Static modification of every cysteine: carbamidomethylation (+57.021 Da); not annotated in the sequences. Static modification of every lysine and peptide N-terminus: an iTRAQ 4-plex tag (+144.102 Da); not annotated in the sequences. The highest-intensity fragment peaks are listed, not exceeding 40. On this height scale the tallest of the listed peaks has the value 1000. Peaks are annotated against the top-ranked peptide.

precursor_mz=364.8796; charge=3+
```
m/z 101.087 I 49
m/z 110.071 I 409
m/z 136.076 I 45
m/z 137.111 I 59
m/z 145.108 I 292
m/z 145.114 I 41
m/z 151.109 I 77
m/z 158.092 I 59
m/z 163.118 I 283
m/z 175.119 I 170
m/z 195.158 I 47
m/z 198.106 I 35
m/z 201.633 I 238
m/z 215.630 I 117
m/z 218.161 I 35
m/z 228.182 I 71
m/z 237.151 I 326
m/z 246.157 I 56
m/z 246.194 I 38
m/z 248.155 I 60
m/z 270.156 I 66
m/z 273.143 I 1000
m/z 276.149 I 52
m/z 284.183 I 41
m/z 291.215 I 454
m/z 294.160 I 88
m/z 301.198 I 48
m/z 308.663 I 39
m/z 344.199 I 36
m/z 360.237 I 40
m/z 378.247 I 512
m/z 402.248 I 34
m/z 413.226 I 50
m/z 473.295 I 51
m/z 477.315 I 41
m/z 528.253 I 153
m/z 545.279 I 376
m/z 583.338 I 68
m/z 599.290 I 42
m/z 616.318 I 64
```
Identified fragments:
| m/z | ion |
|---|---|
| 291.215 | y1 |
| 378.247 | y2 |
| 477.315 | y3 |
| 151.109 | b1^2 |
| 215.630 | b2^2 |
| 545.279 | b3 |
| 273.143 | b3^2 |
| 616.318 | b4 |
| 308.663 | b4^2 |
| 360.237 | y2-H2O |
| 413.226 | b2-NH3 |
| 528.253 | b3-NH3 |
| 599.290 | b4-NH3 |
| 145.108 | tag ion |
Proposed peptide: REDAVSK
Conf.: very strong
Other contenders: -
Modifications: only the fixed ones | Elemental formula: C40[13C]6H81N13[15N]2O15 | Theoretical neutral mass: 1091.6179 Da | Precursor mass error: -0.8 ppm | Matched intensity: 57% | Cleavages seen: 6 of 6 | Protein match: Translocon-associated protein subunit gamma (Ssr3, Q9DCF9) | Protein positions: 92-98 | Taxon: Mus musculus | Residues the ladder does not order: none

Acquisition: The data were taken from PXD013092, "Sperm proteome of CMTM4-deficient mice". The sample was sourced from Mus musculus. Sample details: material: sperm; itraq mix: Cmtm4 knockout and wild type. Digest: trypsin. Instrument | Q Exactive.